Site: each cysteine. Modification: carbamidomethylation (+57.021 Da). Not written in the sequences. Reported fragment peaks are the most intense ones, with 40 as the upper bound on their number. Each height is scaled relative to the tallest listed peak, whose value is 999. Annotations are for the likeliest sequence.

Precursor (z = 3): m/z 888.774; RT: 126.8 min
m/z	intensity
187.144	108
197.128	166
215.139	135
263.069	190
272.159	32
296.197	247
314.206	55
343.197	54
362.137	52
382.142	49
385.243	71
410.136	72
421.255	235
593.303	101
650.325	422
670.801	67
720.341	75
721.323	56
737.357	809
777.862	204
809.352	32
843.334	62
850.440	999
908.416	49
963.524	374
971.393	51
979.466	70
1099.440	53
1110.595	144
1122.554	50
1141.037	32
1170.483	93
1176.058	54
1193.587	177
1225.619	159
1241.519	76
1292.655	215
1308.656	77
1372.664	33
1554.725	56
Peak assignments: [(421.255, "y3"), (593.303, "y5"), (650.325, "y6"), (737.357, "y7"), (850.440, "y8"), (963.524, "y9"), (1110.595, "y10"), (1225.619, "y11"), (1372.664, "y12"), (1176.058, "y22(2+)"), (215.139, "b2"), (314.206, "b3"), (385.243, "b4"), (1122.554, "b11"), (1193.587, "b12"), (1292.655, "b13"), (1554.725, "b15"), (777.862, "b15(2+)"), (1308.656, "y12-CH4SO"), (197.128, "b2-H2O"), (296.197, "b3-H2O"), (187.144, "a2"), (263.069, "int M(ox)D"), (272.159, "int TVA"), (343.197, "int TVAA"), (362.137, "int VM(ox)D"), (410.136, "int M(ox)DF")]
Assignment: ITVAAQQSAHDAVM(ox)DFILSGGDFVR
Est. probability: 0.99
Other possibilities: none close
Mods: oxidation on M14
Calculated monoisotopic mass: 2663.3014 Da
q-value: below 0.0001
Precursor neutral mass: 2663.300 Da

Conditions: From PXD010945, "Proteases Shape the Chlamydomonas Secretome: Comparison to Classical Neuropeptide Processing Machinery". The sample originates from Chlamydomonas reinhardtii. Conditions of this sample: material: soluble secretome of mating gametes; extract: SDS-PAGE gel slice, tryptic digest. The protease here was trypsin. These spectra were measured on Orbitrap Fusion.